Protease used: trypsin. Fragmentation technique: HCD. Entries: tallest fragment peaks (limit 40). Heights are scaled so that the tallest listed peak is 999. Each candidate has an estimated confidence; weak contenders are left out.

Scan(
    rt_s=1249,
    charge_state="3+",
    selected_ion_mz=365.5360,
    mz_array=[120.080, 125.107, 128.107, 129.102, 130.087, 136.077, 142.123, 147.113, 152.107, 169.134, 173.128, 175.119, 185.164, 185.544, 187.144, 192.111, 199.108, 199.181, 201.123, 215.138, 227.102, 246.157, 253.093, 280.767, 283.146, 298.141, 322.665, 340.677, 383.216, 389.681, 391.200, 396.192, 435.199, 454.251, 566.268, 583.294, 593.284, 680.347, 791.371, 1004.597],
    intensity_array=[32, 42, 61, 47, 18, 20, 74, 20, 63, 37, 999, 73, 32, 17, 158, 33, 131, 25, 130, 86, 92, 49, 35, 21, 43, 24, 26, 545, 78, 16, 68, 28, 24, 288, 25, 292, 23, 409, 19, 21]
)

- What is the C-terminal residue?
  The residue is arginine (R).

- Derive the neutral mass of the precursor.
  1093.586 Da = 3 × (m/z − 1.00728).

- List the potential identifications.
  SLLTPEAHAR, probability 0.99

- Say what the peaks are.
  173.128,a2
175.119,y1
187.144,int LT-28
192.111,y3^2
199.108,int TP
201.123,b2
215.138,int LT
227.102,int PE
246.157,y2
283.146,y5-18^2
298.141,int PEA
340.677,y6^2
383.216,y3
391.200,y7^2
435.199,int PEAH
454.251,y4
566.268,y5-17
583.294,y5
680.347,y6

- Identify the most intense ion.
  That peak, m/z 173.128, is a2: the first 2 residues (SL), charge 1+, minus CO.

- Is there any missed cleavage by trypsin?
  No missed cleavages.

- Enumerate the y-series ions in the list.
  y1, y2, y3, y4, y5, y6 and y7.

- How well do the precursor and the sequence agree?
  The calculated m/z is 365.5366, so the error is -1.7 ppm.